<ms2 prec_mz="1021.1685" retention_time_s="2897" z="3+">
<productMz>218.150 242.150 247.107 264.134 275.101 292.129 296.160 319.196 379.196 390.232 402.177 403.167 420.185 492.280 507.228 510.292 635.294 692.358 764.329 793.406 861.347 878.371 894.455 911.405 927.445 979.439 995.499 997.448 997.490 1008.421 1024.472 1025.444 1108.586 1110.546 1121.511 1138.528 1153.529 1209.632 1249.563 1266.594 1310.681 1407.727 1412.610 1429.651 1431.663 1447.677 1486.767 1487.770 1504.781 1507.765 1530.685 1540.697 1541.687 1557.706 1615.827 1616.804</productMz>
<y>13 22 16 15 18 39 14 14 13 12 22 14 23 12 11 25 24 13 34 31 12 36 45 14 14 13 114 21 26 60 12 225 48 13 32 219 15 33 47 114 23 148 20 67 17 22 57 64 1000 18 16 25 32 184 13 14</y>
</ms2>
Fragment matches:
218.15,y(2) +AK
319.20,y(3) +T
390.23,y(4) +A
692.36,y(7) +NST
793.41,y(8) +T
894.46,y(9) +T
995.50,y(10) +T
1108.59,y(11) +I
1209.63,y(12) +T
1310.68,y(13) +T
1407.73,y(14) +P
1504.78,y(15) +P
507.23,b(5)
635.29,b(6) +Q
764.33,b(7) +E
878.37,b(8) +N
1025.44,b(9) +F
1138.53,b(10) +I
1266.59,b(11) +Q
1429.65,b(12) +Y
1557.71,b(13) +Q
1486.77,y(15)-H2O
1487.77,y(15)-NH3
1615.83,y(16)-NH3
861.35,b(8)-NH3
1008.42,b(9)-NH3
1121.51,b(10)-NH3
1249.56,b(11)-NH3
1412.61,b(12)-NH3
1540.70,b(13)-NH3
997.45,a(9)
242.15,int(IQ)
264.13,int(QY-CO)
292.13,int(QY)
296.16,int(PPT)
420.19,int(QYQ)
510.29,int(PPTTI)
Likeliest peptide: NPTGHQENFIQYQPPTTITTTNSTATAK
Estimated confidence: very high, 99%
Monoisotopic mass: 3060.4789 Da
Precursor mass error: +1.6 ppm
Species: Sordaria macrospora
Observed mass: 3060.484 Da
Order not fixed by the main ion series: N1-H5, N22-T24, A27-K28

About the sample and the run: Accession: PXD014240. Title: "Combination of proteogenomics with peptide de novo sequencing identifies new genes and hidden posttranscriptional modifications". The specimen is from Sordaria macrospora. Sample conditions: strain: R19027 (wild type); genotype: wild type; genome: PRJNA391581; material: mycelium; time: 7 days; medium: BMM liquid medium; method: trypsin digestion, pH 8. Digest: trypsin.